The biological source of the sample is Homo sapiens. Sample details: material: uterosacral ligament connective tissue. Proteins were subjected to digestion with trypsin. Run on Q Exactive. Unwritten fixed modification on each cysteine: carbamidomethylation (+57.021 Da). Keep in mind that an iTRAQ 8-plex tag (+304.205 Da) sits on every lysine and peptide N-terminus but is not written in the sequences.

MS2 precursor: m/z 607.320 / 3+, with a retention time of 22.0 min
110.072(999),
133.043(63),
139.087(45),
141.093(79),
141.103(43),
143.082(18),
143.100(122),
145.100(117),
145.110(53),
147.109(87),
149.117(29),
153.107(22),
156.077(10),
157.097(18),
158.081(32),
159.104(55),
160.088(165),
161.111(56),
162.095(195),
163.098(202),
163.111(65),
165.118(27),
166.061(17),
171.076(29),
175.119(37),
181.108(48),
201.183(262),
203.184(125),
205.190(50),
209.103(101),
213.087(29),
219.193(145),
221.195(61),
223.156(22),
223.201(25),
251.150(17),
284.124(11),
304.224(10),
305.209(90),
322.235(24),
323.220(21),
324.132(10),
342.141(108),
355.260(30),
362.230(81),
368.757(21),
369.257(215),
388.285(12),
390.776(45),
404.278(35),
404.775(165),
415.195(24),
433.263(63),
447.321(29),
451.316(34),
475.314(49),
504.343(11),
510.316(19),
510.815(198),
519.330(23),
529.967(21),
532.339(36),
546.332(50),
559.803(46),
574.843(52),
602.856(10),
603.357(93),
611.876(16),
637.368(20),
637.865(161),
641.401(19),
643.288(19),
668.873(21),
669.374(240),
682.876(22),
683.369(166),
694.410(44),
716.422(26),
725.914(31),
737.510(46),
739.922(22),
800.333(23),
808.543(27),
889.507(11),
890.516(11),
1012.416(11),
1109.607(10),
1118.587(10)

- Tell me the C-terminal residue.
  D, aspartate.

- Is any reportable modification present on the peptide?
  No, none to report.

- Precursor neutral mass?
  It comes to 1818.938 Da, via (m/z − 1.00728) × 3.

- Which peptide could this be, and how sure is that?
  1) KAPDAGGCLHAD, almost certain, 98%

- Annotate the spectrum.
  110.072 is imm. H, 133.043 is imm. C(cam), 284.124 is int APD, 305.209 is tag ion, 324.132 is y3-H2O, 342.141 is y3, 369.257 is b1++, 404.775 is b2++, 510.815 is b4++, 546.332 is b5++, 574.843 is b6++, 603.357 is b7++, 683.369 is b8++, 737.510 is b1, 739.922 is b9++, 800.333 is y8, 808.543 is b2, 1012.416 is y10

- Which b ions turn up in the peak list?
  b1, b2, b4, b5, b6, b7, b8 and b9.

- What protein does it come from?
  Fibrinogen beta chain (FGB, P02675), residues 88 to 99.